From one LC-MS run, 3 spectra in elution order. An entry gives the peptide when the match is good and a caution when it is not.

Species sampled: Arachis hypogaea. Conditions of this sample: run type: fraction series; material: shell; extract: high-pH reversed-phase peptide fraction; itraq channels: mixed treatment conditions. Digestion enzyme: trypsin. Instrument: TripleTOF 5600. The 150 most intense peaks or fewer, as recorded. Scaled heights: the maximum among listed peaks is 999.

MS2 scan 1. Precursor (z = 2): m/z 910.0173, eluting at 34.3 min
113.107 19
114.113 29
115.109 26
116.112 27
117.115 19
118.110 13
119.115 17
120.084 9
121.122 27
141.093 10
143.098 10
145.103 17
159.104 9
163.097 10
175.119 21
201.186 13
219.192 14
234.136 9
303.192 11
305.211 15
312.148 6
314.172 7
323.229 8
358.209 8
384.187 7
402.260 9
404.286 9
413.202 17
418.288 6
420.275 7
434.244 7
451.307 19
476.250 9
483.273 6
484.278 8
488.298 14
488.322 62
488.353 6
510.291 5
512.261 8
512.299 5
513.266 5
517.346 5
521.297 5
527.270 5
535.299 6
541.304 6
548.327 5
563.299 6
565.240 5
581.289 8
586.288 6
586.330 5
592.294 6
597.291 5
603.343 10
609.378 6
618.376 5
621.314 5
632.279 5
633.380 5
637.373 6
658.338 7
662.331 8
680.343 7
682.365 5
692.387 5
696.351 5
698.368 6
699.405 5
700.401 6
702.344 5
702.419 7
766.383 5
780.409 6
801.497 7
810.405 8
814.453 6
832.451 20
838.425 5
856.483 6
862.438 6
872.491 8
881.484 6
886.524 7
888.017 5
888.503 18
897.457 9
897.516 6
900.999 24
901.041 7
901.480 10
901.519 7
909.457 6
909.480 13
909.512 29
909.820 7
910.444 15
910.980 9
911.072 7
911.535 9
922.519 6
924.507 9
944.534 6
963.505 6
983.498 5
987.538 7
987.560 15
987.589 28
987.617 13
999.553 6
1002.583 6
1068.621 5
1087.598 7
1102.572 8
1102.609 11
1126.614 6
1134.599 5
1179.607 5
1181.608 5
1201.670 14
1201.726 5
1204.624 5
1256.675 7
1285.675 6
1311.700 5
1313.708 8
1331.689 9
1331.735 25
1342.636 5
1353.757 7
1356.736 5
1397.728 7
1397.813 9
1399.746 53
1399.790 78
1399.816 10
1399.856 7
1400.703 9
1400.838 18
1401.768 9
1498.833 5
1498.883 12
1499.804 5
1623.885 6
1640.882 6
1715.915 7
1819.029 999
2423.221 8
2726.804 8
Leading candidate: unknown

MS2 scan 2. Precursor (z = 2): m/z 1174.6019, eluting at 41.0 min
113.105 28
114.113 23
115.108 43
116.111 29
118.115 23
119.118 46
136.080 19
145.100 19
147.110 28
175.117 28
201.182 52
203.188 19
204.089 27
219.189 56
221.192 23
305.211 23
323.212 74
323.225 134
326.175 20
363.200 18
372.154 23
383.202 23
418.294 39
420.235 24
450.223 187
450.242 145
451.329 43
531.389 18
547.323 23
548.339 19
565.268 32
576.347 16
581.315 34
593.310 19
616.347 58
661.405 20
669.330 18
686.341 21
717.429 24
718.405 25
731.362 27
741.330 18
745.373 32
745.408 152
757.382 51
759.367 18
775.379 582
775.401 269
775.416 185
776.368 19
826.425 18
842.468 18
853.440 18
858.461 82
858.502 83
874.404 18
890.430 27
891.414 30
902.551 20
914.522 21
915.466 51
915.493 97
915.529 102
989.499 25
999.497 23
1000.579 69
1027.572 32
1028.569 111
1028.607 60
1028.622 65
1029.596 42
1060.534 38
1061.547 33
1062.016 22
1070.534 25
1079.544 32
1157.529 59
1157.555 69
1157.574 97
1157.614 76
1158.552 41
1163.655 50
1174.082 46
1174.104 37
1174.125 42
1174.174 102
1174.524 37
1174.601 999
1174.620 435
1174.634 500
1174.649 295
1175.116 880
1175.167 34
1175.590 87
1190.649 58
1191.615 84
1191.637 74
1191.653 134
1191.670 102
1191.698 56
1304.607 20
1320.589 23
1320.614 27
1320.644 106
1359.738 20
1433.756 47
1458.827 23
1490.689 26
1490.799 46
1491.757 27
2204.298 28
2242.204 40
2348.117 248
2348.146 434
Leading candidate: [+304.2054]-Q[-17.0265]ISELGIYPAVDPLDSTSR (confidence 70%)
Fragment matches: [(175.117, "y1"), (363.200, "y3"), (450.223, "y4"), (565.268, "y5"), (775.401, "y7"), (890.430, "y8"), (989.499, "y9"), (1060.534, "y10"), (1157.574, "y11"), (1320.644, "y12"), (1433.756, "y13"), (745.408, "b4"), (858.502, "b5"), (915.493, "b6"), (1028.607, "b7"), (1191.653, "b8"), (1359.738, "b10"), (1458.827, "b11"), (757.382, "y7-H2O"), (1174.620, "prec^2"), (326.175, "internal-DPL"), (113.105, "reporter"), (114.113, "reporter"), (115.108, "reporter"), (116.111, "reporter"), (118.115, "reporter"), (119.118, "reporter"), (1175.116, "prec^2+i")]

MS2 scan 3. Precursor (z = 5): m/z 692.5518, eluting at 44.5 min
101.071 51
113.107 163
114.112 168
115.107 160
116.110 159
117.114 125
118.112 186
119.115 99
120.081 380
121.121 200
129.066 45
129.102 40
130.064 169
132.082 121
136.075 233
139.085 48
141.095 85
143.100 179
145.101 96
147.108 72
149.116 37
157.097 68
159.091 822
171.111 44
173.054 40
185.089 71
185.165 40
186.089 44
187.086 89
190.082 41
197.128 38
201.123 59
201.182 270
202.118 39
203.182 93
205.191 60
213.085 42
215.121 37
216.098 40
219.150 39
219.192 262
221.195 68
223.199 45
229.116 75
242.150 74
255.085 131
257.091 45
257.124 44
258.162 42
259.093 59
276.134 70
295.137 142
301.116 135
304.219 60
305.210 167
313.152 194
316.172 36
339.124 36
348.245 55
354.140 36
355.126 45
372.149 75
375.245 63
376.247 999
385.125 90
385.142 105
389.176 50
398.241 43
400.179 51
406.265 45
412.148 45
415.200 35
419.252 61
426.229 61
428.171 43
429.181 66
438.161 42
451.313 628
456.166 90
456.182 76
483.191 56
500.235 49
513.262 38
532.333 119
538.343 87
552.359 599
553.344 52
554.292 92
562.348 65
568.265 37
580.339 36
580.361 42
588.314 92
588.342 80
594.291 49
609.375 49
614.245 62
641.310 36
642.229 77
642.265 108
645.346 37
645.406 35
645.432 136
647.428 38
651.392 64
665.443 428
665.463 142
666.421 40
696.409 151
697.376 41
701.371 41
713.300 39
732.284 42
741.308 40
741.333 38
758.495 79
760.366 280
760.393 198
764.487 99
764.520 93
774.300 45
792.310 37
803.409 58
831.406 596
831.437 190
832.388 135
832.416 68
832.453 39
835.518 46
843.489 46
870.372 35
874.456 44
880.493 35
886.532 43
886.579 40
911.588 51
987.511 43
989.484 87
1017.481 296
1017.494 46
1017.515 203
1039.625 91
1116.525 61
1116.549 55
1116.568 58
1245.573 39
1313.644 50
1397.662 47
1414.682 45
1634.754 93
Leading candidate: [+304.2054]-APN[+0.9840]GDAWVEAN[+0.9840]GQQYSPSQIGAFVLTK[+304.2054] (confidence 70%); [+304.2054]-APN[+0.9840]GDAWVEANGQQYSPSQIGAFVLTK[+304.2054] via the M+1 peak (confidence 5%)
The extra dalton could be deamidation or an isotope peak.
Fragment matches (top candidate): [(451.313, "y1"), (552.359, "y2"), (665.443, "y3"), (764.520, "y4"), (911.588, "y5"), (1039.625, "y7"), (376.247, "b1"), (588.314, "b3"), (645.346, "b4"), (760.366, "b5"), (831.406, "b6"), (1017.494, "b7"), (1116.568, "b8"), (1245.573, "b9"), (647.428, "y3-H2O"), (348.245, "a1"), (803.409, "a6"), (989.484, "a7"), (242.150, "internal-IGA"), (276.134, "internal-GAF"), (372.149, "internal-AN[+0.9840]GQ"), (400.179, "internal-SPSQ"), (426.229, "internal-PSQI"), (456.166, "internal-PN[+0.9840]GDA"), (101.071, "imm. Q"), (136.075, "imm. Y"), (159.091, "imm. W"), (305.210, "whole tag"), (113.107, "reporter"), (114.112, "reporter"), (115.107, "reporter"), (116.110, "reporter"), (117.114, "reporter"), (118.112, "reporter"), (119.115, "reporter"), (121.121, "reporter"), (832.416, "b6+i")]